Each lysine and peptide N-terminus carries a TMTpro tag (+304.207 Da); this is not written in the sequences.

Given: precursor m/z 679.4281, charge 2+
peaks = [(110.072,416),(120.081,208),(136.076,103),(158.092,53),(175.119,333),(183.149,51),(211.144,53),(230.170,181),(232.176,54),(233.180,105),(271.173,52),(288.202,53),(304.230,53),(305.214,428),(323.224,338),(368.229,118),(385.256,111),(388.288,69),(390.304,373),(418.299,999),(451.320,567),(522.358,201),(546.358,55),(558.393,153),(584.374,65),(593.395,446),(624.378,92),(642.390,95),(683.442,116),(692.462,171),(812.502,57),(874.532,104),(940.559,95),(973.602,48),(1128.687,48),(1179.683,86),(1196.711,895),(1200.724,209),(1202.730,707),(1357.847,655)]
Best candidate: LQGLSAVPLR
Confidence: very high, 99%
Elemental formula: C55[13C]7H109N15[15N]2O16
Monoisotopic mass: 1356.8414 Da
Mass error: +0.2 ppm
Explained intensity: 41%
Precursor neutral mass: 1356.842 Da
Termini: one end was not made by the enzyme
Ions assigned:
158.092: y1-NH3
175.119: y1
271.173: y2-NH3
288.202: y2
305.214: intact tag
368.229: y3-NH3
385.256: y3
390.304: a1
418.299: b1
546.358: b2
624.378: y6-H2O
642.390: y6
812.502: y8
874.532: b6
940.559: y9
973.602: b7
1357.847: parent

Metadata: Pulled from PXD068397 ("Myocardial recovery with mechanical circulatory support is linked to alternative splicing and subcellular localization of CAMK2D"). Sample from Homo sapiens. The protease used was trypsin. Recorded on Q Exactive HF-X. Fragment m/z values are singly charged equivalents where a charge could be assigned, and as recorded otherwise.